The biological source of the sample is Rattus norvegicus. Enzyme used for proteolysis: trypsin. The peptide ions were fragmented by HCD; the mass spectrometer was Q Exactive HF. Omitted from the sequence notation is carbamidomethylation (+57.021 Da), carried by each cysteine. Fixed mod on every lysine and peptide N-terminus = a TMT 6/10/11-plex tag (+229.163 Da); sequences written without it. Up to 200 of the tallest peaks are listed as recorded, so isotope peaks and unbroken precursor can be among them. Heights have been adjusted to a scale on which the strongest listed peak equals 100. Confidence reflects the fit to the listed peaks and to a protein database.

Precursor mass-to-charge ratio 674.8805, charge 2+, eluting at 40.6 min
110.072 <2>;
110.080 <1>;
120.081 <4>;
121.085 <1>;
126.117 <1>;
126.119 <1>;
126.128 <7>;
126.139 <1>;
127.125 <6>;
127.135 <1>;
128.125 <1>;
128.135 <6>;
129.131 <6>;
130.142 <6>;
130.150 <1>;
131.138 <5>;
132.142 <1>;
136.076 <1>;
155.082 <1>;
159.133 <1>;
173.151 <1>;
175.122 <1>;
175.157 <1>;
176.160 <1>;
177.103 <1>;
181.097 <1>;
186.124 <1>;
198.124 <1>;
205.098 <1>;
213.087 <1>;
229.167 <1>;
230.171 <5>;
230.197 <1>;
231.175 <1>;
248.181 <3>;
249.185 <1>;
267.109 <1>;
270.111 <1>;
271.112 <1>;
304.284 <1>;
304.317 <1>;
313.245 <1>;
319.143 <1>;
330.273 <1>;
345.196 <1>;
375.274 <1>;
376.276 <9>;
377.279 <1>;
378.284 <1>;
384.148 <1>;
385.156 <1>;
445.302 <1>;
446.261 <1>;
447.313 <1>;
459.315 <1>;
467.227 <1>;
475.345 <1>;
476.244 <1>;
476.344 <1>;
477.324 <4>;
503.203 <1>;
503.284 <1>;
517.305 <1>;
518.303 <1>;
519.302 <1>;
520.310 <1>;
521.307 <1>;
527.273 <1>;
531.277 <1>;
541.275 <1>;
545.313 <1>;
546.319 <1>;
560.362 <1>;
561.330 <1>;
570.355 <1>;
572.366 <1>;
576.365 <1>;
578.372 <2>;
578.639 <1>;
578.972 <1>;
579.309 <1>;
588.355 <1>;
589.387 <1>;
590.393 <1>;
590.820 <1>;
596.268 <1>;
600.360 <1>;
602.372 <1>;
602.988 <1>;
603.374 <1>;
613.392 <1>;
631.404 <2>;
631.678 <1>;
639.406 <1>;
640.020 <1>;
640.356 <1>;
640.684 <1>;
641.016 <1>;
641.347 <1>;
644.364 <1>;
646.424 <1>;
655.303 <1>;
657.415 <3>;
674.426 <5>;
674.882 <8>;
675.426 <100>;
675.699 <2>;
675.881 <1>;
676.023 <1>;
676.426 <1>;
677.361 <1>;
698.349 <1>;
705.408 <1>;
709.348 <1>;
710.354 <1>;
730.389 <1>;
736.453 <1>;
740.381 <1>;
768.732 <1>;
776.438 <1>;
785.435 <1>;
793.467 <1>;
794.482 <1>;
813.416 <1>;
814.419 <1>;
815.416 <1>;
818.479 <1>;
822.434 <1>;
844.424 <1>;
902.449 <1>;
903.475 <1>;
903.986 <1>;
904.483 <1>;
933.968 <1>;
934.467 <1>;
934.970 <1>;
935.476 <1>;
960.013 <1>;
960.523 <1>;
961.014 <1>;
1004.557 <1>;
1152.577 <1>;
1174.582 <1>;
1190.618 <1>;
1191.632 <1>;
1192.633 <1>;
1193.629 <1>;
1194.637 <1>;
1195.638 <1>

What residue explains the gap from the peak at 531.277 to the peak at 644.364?
They sit 113.087 apart, and that matches leucine or isoleucine (L/I) (residue mass 113.084).

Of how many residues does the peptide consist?
7 residues.

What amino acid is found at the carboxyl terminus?
That is lysine (K).

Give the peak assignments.
y1 +K = 376.276, y2 +A = 447.313, y3 +E = 576.365, y4 +E = 705.408, y5 +L = 818.479, y6 +W = 1004.557, b1 +D = 345.196, b2 +W = 531.277, b3 +L = 644.364, b5 +EE = 902.449, a2 = 503.284, p²⁺ = 674.882, tag ion = 230.171, tag reporter = 126.117, tag reporter = 126.119, tag reporter = 126.128, tag reporter = 127.125, tag reporter = 127.135, tag reporter = 128.125, tag reporter = 128.135, tag reporter = 129.131, tag reporter = 130.142, tag reporter = 131.138, tag reporter+i = 132.142, tag ion+i = 231.175, y1+i = 377.279, y1+2i = 378.284

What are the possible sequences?
1) DWLEEAK, very high, 99%

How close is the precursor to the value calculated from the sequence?
We calculate m/z 674.8793, so the error is +1.8 ppm.

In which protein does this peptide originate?
small monomeric GTPase (Rab39a, D3ZZP2), residues 106 to 112.